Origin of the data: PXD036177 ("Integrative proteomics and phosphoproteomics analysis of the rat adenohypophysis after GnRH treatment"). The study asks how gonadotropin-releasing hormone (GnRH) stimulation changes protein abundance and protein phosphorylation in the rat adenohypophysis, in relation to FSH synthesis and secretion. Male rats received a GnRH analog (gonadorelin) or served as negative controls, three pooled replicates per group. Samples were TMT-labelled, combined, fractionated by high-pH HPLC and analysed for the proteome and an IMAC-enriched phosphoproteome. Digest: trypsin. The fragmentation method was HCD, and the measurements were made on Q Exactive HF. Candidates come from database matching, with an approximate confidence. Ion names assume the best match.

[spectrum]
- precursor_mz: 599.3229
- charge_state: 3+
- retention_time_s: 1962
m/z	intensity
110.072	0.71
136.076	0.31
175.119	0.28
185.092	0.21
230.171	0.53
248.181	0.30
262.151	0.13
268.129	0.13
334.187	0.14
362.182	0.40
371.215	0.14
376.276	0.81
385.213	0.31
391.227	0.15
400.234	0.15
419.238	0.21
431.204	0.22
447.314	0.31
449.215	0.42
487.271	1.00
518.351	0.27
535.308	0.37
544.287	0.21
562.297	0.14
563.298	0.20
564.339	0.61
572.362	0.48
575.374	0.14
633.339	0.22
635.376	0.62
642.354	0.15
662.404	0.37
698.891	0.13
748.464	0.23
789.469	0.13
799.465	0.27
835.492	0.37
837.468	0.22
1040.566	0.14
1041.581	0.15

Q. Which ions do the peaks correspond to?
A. 376.28 [y1] | 575.37 [y3] | 662.40 [y4] | 799.47 [y5] | 400.23 [y5^2+] | 642.35 [y9^2+] | 698.89 [y10^2+] | 185.09 [b2] | 391.23 [y5-18^2+] | 633.34 [y9-18^2+] | 268.13 [b3-18] | 110.07 [imm. H] | 230.17 [whole tag]

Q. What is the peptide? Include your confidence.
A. [+42.0106]-AATNLENQLHSAQK[+229.1629] (prob. 0.98)